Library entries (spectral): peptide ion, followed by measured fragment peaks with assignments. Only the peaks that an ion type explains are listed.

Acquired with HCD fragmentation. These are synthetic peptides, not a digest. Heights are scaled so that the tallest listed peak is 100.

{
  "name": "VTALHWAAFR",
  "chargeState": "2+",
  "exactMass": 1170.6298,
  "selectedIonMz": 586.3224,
  "m_z": [110.071,120.081,173.128,175.119,183.113,201.123,254.149,272.160,286.176,322.188,357.249,385.245,393.226,394.203,450.745,464.262,486.264,494.307,522.304,527.785,536.788,577.317,650.341,708.382,779.418,787.400,850.459,900.485,971.518,997.526,1072.566],
  "RelativeIntensity": [6,7,15,17,9,15,41,24,4,9,12,13,15,58,25,32,72,18,46,5,77,84,76,14,13,100,5,16,34,9,6],
  "label": ["H immonium","F immonium","a2","y1","b2-H2O","b2","b3-H2O","b3","internal TAL","y2","a4","b4","y3","y6²⁺","y7²⁺","y4","y8²⁺","a5","b5","y9-H2O²⁺","y9²⁺","parent-H2O²⁺","y5","b6","b7","y6","b8","y7","y8","b9","y9"]
}
Probability: 99%

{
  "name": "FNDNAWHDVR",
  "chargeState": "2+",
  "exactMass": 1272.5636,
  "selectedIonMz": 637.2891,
  "m_z": [120.080,175.119,262.120,274.187,377.148,389.214,449.220,506.736,526.272,562.227,563.755,628.783,712.356,748.310,783.392,897.438,1000.389,1012.463,1099.470],
  "RelativeIntensity": [9,12,11,100,11,13,7,14,28,8,28,100,21,8,6,8,78,17,9],
  "label": ["F immonium","y1","b2","y2","b3","y3","y7²⁺","y8²⁺","y4","b5","y9²⁺","parent-NH3²⁺","y5","b6","y6","y7","b8","y8","b9"]
}
Probability: 99%